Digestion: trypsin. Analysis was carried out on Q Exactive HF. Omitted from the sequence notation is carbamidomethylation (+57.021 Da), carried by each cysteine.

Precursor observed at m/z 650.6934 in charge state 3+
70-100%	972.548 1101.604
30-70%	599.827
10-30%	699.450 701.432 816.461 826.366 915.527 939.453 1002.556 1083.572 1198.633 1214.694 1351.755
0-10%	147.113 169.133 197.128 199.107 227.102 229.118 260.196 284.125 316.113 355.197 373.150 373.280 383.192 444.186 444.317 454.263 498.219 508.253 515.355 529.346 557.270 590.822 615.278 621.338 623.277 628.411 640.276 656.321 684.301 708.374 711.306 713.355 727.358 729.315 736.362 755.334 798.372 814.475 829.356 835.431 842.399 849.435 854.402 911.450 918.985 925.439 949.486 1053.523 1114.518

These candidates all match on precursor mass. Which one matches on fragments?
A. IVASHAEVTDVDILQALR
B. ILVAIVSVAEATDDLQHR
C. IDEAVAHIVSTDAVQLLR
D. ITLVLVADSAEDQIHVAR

Option C: IDEAVAHIVSTDAVQLLR. Totals of matched b and y ions: 2 for A, 1 for B, 12 for C and 2 for D.

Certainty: 0.99
Labelled peaks: 529.346 y4, 628.411 y5, 699.450 y6, 814.475 y7, 915.527 y8, 1002.556 y9, 1214.694 y11, 1351.755 y12, 918.985 y17^2+, 229.118 b2, 736.362 b7, 849.435 b8